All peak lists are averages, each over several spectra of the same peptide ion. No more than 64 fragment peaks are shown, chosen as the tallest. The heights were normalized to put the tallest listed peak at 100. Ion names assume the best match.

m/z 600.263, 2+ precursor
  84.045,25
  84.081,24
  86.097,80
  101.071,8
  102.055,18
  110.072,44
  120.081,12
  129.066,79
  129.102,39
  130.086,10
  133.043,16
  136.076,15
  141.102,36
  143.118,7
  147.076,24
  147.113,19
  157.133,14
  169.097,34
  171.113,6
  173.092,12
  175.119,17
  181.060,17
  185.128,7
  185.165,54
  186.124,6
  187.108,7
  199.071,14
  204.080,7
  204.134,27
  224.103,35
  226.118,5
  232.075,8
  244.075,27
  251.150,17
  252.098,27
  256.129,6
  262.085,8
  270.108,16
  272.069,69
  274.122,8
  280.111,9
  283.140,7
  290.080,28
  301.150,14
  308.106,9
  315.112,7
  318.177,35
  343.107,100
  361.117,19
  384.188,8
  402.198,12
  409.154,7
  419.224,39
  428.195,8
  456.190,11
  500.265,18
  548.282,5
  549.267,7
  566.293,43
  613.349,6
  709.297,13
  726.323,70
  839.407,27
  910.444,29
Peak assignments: y1 +K at 147.113, y2 +G at 204.134, y3 +N at 318.177, y4 +T at 419.224, y5 +F at 566.293, y6 +C(cam) at 726.323, y7 +L at 839.407, y8 +A at 910.444, b2 +EC(cam) at 290.080, b3 +A at 361.117, y1-H2O at 129.102, y1-NH3 at 130.086, y2-H2O at 186.124, y2-NH3 at 187.108, y3-NH3 at 301.150, y4-NH3 at 402.198, y5-H2O at 548.282, y5-NH3 at 549.267, y6-NH3 at 709.297, b2-H2O at 272.069, b3-H2O at 343.107, b4-H2O at 456.190, a1 at 102.055, a2 at 262.085, internal AL-CO at 157.133, internal AL at 185.128, internal C(cam)A-CO at 204.080, internal C(cam)A at 232.075, internal LC(cam) at 274.122, internal C(cam)F-CO at 280.111, internal C(cam)F at 308.106, internal C(cam)FT at 409.154, Imm-E-H2O at 84.045, Imm-K-NH3 at 84.081, Imm-L/I at 86.097, Imm-F at 120.081, Imm-C(cam) at 133.043
Best hit: EC(cam)ALC(cam)FTNGK
Confidence: 0.99
Mods: carbamidomethylation on C2 and carbamidomethylation on C5; Molecular formula: C49H78N14O17S2; Calculated mass: 1198.5111 Da; Explained intensity: 61%; Order taken from the database: E1-C2

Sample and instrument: The specimen is from Escherichia coli. Fragmentation used: HCD.